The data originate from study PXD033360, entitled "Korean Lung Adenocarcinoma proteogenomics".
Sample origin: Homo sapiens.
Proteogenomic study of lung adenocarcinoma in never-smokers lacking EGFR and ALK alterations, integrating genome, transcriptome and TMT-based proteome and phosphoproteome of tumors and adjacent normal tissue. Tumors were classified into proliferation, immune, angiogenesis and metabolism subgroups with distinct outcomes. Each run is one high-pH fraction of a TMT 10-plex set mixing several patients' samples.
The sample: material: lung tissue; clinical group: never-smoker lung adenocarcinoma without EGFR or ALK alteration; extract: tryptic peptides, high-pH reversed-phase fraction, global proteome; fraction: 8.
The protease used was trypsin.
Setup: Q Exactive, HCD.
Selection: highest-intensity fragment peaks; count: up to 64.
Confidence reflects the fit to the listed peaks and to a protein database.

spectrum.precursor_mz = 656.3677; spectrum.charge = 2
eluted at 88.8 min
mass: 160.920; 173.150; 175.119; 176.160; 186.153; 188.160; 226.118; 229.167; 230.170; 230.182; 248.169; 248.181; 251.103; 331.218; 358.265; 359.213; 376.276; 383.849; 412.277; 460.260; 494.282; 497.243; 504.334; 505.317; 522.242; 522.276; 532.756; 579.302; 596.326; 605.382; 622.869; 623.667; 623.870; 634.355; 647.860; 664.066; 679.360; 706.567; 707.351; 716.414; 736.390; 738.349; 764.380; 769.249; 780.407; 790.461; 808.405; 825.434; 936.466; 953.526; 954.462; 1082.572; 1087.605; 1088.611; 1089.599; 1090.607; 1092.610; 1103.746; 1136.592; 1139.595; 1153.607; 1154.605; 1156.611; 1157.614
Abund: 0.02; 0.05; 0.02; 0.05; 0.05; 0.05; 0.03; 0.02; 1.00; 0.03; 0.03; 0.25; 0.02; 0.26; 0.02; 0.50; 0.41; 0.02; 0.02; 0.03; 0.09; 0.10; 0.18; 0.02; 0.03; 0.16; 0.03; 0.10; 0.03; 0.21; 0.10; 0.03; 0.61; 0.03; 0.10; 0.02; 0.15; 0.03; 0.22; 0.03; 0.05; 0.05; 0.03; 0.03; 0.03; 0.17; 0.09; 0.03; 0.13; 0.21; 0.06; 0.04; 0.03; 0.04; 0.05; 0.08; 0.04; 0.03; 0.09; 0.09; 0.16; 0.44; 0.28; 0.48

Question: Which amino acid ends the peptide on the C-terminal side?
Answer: Residue: lysine (K).

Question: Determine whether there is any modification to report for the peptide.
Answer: The answer is yes: a TMT 6/10/11-plex tag on the N-terminus and a TMT 6/10/11-plex tag on K7.

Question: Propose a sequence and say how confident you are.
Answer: (tmt)-EYGQTQK(tmt)
Confidence in the match: 99%

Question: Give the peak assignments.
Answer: 230.17 tag ion; 331.22 a1; 358.27 y1-H2O; 359.21 b1; 376.28 y1; 494.28 a2; 504.33 y2; 522.28 b2; 579.30 b3; 605.38 y3; 647.86 p-NH3²⁺; 679.36 a4; 707.35 b4; 716.41 y4-NH3; 780.41 a5; 790.46 y5; 808.41 b5; 936.47 b6; 953.53 y6

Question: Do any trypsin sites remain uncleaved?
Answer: None.